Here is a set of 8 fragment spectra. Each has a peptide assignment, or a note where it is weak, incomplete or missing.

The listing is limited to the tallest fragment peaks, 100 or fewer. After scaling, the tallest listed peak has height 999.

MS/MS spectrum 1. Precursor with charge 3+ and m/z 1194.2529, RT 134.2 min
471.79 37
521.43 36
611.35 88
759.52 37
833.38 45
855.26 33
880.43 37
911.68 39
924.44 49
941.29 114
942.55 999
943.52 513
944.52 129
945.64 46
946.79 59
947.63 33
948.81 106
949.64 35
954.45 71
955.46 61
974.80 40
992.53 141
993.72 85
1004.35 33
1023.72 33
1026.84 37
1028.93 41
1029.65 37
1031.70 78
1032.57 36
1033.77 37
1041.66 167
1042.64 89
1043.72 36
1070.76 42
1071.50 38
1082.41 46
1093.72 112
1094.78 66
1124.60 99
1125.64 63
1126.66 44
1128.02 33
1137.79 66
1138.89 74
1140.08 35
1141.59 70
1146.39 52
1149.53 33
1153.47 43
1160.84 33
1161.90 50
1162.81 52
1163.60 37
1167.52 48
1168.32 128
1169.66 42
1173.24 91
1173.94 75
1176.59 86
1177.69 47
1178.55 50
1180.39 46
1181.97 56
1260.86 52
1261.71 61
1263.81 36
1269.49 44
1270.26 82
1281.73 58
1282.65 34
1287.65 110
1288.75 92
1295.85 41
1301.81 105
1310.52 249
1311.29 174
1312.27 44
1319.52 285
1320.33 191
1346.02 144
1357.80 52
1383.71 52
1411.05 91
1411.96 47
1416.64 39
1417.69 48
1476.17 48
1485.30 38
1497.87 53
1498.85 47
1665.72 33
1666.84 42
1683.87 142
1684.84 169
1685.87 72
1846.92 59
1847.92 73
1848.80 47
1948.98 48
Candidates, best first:
  [TMTpro]-SQ[Deamidated]TEEITSTTDSVYTGGTEVM[Oxidation]VPSFC[Carbamidomethyl]K[TMTpro] as its M+1 isotope (0.65)
  [TMTpro]-SQTEEITSTTDSVYTGGTEVM[Oxidation]VPSFC[Carbamidomethyl]K[TMTpro] as its M+2 isotope (0.25)
The 1 Da shift has two readings: isotope or deamidation.
Organism: Homo sapiens
Ions assigned for the leading candidate: 611.35 y2, 942.55 y5, 471.79 y5²⁺, 1287.65 y8, 948.81 y14²⁺, 1149.53 y18²⁺, 880.43 b5, 1383.71 b10, 1684.84 b13, 1847.92 b14, 1948.98 b15, 1270.26 b21²⁺, 1319.52 b22²⁺, 1485.30 b25²⁺, 1666.84 b13-H2O, 1310.52 b22-H2O²⁺, 1041.66 y6 or y16²⁺, 943.52 y5 M+1, 1288.75 y8 M+1, 1685.87 b13 M+1, 1848.80 b14 M+1

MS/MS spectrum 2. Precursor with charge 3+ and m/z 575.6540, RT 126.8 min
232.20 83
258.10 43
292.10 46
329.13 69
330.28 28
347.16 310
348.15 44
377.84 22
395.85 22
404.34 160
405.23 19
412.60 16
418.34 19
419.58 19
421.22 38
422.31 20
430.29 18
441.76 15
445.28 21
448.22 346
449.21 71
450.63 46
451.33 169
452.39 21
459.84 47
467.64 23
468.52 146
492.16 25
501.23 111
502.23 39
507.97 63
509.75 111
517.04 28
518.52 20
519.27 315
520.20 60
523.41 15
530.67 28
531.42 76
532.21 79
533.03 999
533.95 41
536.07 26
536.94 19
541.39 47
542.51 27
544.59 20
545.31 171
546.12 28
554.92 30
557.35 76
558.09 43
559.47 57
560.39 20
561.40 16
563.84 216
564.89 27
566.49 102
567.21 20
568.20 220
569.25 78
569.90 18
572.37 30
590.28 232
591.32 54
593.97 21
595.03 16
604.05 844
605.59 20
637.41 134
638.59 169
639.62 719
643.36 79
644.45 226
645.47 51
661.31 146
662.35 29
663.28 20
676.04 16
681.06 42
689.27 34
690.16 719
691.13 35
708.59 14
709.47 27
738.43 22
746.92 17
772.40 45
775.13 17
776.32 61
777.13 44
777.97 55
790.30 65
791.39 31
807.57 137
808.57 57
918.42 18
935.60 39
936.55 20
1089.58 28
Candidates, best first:
  [TMTpro]-LILYQEAAATN[Deamidated]GR (0.95)
Precursor mass error: -1.6 ppm
Organism: Homo sapiens
Residues the ladder does not order: G12-R13
Ions assigned: 232.20 y2, 347.16 y3, 448.22 y4, 519.27 y5, 590.28 y6, 661.31 y7, 790.30 y8, 918.42 y9, 459.84 y9²⁺, 541.39 y10²⁺, 418.34 b1, 531.42 b2, 644.45 b3, 807.57 b4, 404.34 b4²⁺, 935.60 b5, 468.52 b5²⁺, 533.03 b6²⁺, 568.20 b7²⁺, 604.05 b8²⁺, 639.62 b9²⁺, 690.16 b10²⁺, 329.13 y3-H2O, 501.23 y5-H2O, 449.21 y4 M+1, 520.20 y5 M+1, 591.32 y6 M+1, 645.47 b3 M+1, 662.35 y7 M+1, 791.39 y8 M+1, 808.57 b4 M+1, 936.55 b5 M+1

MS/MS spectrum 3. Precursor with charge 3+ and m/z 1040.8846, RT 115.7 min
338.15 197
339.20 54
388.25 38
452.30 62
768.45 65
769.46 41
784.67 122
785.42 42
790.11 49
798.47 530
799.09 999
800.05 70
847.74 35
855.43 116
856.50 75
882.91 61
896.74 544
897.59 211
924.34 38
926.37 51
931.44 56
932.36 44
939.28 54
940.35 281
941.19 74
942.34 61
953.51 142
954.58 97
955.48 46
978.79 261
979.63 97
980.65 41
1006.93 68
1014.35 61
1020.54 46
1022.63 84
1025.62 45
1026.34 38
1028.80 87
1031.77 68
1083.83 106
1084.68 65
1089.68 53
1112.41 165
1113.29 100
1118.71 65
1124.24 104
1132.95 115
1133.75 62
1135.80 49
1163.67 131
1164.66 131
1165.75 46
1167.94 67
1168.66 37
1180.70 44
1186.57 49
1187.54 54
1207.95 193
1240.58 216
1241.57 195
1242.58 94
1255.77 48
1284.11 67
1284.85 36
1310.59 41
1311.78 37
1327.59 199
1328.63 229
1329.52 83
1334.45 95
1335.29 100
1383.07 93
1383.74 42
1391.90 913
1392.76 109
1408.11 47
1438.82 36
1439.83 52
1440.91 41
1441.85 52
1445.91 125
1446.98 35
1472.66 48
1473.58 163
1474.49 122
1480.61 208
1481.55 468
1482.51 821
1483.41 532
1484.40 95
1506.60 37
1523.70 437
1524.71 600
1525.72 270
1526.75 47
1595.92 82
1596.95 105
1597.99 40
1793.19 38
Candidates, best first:
  [TMTpro]-FTSQQGPIK[TMTpro]PVSPN[Deamidated]SSPFGTDYR as its M+1 isotope (0.50)
  [TMTpro]-FTSQQ[Deamidated]GPIK[TMTpro]PVSPNSSPFGTDYR as its M+1 isotope (0.20)
  [TMTpro]-FTSQ[Deamidated]QGPIK[TMTpro]PVSPNSSPFGTDYR as its M+1 isotope (0.20)
Organism: Homo sapiens
Ions assigned for the leading candidate: 338.15 y2, 855.43 y7, 1328.63 y12, 1524.71 y14, 1112.41 y18²⁺, 1240.58 y20²⁺, 452.30 b1, 768.45 b4, 953.51 b6, 1163.67 b8, 1595.92 b9, 798.47 b9²⁺, 896.74 b11²⁺, 940.35 b12²⁺, 1089.68 b15²⁺, 1132.95 b16²⁺, 1334.45 b20²⁺, 1391.90 b21²⁺, 1473.58 b22²⁺, 1310.59 y12-H2O, 1124.24 b16-H2O²⁺, 1022.63 a7, 769.46 b4 M+1, 856.50 y7 M+1, 954.58 b6 M+1, 1311.78 y12-H2O M+1, 1329.52 y12 M+1, 1525.72 y14 M+1

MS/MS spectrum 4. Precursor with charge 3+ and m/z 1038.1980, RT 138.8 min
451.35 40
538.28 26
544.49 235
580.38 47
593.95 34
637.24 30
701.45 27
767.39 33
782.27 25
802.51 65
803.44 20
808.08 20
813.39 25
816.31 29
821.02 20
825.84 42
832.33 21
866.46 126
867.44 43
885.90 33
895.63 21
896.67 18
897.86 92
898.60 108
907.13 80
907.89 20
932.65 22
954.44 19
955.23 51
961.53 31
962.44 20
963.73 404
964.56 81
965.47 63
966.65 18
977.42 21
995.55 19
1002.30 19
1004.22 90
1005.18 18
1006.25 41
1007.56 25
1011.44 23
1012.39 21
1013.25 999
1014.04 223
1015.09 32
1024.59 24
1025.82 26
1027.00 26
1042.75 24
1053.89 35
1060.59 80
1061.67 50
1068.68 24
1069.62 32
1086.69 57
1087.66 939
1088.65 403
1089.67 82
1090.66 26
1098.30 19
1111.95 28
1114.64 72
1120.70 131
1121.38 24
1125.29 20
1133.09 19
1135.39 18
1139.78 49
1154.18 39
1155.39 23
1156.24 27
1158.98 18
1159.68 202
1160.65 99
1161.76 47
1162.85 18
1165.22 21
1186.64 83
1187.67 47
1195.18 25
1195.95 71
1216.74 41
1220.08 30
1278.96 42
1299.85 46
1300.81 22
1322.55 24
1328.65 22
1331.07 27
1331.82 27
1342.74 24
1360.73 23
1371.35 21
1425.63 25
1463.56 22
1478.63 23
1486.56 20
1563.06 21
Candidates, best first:
  [TMTpro]-SYGGYEVVGGSSDSYLVPGMTYSK[TMTpro] as its M+1 isotope (0.99)
Organism: Homo sapiens
Residues the ladder does not order: S1-E6, G10-Y15, P18-M20, Y22-S23
Ions assigned: 451.35 y1, 701.45 y3, 802.51 y4, 1087.66 y7, 544.49 y7²⁺, 1186.64 y8, 1299.85 y9, 961.53 b6, 1060.59 b7, 1159.68 b8, 1216.74 b9, 963.73 b16²⁺, 1013.25 b17²⁺, 1069.62 y7-H2O, 1342.74 b11-H2O, 897.86 b15-H2O²⁺, 1004.22 b17-H2O²⁺, 803.44 y4 M+1, 962.44 b6 M+1, 1088.65 y7 M+1, 1160.65 b8 M+1, 1187.67 y8 M+1, 1300.81 y9 M+1

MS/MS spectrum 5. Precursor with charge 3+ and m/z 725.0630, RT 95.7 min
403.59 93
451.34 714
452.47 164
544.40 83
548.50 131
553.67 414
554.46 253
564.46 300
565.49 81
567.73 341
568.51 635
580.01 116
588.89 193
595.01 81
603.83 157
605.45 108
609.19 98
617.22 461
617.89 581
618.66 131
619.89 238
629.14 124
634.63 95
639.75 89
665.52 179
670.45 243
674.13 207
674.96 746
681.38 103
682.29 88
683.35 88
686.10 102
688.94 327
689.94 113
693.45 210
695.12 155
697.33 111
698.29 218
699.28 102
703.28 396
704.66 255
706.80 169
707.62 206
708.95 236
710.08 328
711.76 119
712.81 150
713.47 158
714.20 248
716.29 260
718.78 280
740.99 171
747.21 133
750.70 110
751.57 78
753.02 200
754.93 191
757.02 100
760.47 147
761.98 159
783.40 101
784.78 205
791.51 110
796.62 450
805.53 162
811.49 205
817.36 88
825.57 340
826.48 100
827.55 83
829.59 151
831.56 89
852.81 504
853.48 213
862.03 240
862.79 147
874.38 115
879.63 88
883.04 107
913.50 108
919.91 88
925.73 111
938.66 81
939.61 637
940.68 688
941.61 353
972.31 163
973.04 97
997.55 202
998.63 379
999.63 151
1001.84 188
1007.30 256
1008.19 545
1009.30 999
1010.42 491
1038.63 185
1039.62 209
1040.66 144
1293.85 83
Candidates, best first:
  [TMTpro]-YSN[Deamidated]SALGHVNC[Carbamidomethyl]TIK[TMTpro] (0.50)
  [TMTpro]-YSNSALGHVN[Deamidated]C[Carbamidomethyl]TIK[TMTpro] (0.10)
  another sequence or form (0.40)
The fragments leave the site open.
Ions assigned for the leading candidate: 451.34 y1, 564.46 y2, 665.52 y3, 825.57 y4, 939.61 y5, 1038.63 y6, 617.22 y8²⁺, 708.95 y10²⁺, 670.45 b3, 998.63 b7, 568.51 b8²⁺, 617.89 b9²⁺, 674.96 b10²⁺, 754.93 b11²⁺, 805.53 b12²⁺, 862.03 b13²⁺, 811.49 b5-NH3, 796.62 b12-H2O²⁺, 452.47 y1 M+1, 565.49 y2 M+1, 826.48 y4 M+1, 999.63 b7 M+1

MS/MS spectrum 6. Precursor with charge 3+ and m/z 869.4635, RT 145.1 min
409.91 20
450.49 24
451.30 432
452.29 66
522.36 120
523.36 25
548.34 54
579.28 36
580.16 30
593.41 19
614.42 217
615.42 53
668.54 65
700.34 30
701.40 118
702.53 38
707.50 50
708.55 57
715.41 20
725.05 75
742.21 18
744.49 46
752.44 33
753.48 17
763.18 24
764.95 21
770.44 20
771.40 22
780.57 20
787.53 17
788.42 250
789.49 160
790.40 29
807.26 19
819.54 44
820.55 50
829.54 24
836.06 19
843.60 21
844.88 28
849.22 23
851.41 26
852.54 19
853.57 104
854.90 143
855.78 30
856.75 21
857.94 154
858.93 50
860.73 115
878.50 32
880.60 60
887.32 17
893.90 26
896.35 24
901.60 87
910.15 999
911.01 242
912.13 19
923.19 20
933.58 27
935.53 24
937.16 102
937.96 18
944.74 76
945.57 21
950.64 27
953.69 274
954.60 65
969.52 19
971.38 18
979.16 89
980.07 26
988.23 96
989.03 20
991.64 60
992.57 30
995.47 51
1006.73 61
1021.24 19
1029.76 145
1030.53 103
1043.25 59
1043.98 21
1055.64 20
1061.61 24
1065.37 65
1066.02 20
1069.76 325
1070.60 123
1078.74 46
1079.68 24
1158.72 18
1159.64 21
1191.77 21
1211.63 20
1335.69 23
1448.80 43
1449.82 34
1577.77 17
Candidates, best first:
  [TMTpro]-ELTTEIDNN[Deamidated]IEQISSYK[TMTpro] (0.50)
  [TMTpro]-ELTTEIDN[Deamidated]NIEQISSYK[TMTpro] (0.50)
The fragments leave the site open.
Organism: Homo sapiens
Ions assigned for the leading candidate: 451.30 y1, 614.42 y2, 701.40 y3, 788.42 y4, 901.60 y5, 878.50 b5, 991.64 b6, 1335.69 b9, 1448.80 b10, 1577.77 b11, 853.57 b12²⁺, 910.15 b13²⁺, 953.69 b14²⁺, 771.40 y4-NH3, 988.23 b15-H2O²⁺, 1069.76 b16-H2O²⁺, 452.29 y1 M+1, 615.42 y2 M+1, 702.53 y3 M+1, 992.57 b6 M+1, 1449.82 b10 M+1

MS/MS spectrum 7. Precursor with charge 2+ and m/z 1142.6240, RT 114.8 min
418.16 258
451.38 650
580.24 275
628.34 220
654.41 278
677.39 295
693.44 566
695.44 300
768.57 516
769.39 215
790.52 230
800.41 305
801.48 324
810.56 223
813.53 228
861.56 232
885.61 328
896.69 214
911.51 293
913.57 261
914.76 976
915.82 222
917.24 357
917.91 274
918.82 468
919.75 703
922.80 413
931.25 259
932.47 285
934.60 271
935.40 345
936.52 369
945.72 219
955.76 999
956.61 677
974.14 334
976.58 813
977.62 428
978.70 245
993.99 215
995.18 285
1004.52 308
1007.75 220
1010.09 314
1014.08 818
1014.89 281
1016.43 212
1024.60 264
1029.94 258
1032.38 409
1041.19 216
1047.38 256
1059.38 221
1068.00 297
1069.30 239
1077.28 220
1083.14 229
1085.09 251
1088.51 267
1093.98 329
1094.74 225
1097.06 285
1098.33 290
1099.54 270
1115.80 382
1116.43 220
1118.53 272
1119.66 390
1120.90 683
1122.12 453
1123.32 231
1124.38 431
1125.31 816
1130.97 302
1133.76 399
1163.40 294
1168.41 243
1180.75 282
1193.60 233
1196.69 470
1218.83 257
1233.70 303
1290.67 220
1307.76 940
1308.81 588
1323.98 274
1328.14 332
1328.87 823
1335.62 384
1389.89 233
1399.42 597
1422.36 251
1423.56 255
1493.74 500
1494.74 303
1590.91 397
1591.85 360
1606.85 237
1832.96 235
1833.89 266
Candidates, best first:
  [TMTpro]-LASTIADNQEQDLEK[TMTpro] as its M+1 isotope (0.99)
Organism: Homo sapiens
Residues the ladder does not order: L1-T4, Q11-D12, L13-E14
Ions assigned: 451.38 y1, 693.44 y3, 936.52 y5, 1193.60 y7, 1307.76 y8, 654.41 y8²⁺, 1493.74 y10, 1606.85 y11, 677.39 b4, 790.52 b5, 861.56 b6, 976.58 b7, 1218.83 b9, 1590.91 b12, 1832.96 b14, 1290.67 y8-NH3, 977.62 b7 M+1, 1308.81 y8 M+1, 1494.74 y10 M+1, 1591.85 b12 M+1, 1833.89 b14 M+1

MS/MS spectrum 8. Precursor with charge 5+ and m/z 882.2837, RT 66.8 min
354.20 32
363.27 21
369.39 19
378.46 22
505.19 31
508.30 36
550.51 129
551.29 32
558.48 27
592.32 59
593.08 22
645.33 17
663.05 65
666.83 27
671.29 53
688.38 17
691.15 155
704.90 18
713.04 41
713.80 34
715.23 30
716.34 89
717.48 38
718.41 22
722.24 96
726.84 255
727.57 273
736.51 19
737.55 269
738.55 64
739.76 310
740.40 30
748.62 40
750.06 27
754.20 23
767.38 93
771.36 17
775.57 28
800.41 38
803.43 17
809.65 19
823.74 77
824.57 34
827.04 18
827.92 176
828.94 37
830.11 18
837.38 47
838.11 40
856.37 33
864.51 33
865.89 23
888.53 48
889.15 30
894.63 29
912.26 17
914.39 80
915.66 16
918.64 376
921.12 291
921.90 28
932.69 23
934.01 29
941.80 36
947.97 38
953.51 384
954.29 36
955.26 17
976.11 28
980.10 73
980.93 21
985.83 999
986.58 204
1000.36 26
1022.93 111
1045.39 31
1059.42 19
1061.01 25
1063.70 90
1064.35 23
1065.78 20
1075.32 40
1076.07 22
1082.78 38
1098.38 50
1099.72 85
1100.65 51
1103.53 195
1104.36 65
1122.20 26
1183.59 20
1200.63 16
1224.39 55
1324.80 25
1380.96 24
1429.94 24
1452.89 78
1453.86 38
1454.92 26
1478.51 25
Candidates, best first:
  [TMTpro]-K[TMTpro]PPPAPQQPPPPPAPHPQQHPQQHPQNQAHGK[TMTpro] as its M+1 isotope (0.40)
  [TMTpro]-K[TMTpro]PPPAPQQPPPPPAPHPQQ[Deamidated]HPQQHPQNQAHGK[TMTpro] (0.15)
  [TMTpro]-K[TMTpro]PPPAPQQPPPPPAPHPQ[Deamidated]QHPQQHPQNQAHGK[TMTpro] (0.15)
  [TMTpro]-K[TMTpro]PPPAPQQPPPPPAPHPQQHPQ[Deamidated]QHPQNQAHGK[TMTpro] (0.05)
  another sequence or form (0.25)
Ions assigned for the leading candidate: 508.30 y2, 716.34 y4, 1183.59 y8, 722.24 y16³⁺, 1380.96 y22²⁺, 953.51 y23³⁺, 985.83 y24³⁺, 1103.53 y27³⁺, 737.55 b1, 1099.72 b5, 550.51 b5²⁺, 1324.80 b7, 1452.89 b8, 726.84 b8²⁺, 1122.20 b16²⁺, 921.12 b12²⁺ or y22³⁺, 717.48 y4 M+1, 738.55 b1 M+1, 1100.65 b5 M+1, 1453.86 b8 M+1

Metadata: The analysed material came from Homo sapiens. Protein cleavage by trypsin. Instrument: Orbitrap Fusion (fragmentation by CID). Low-resolution MS/MS; allow 0.5 m/z on fragment masses.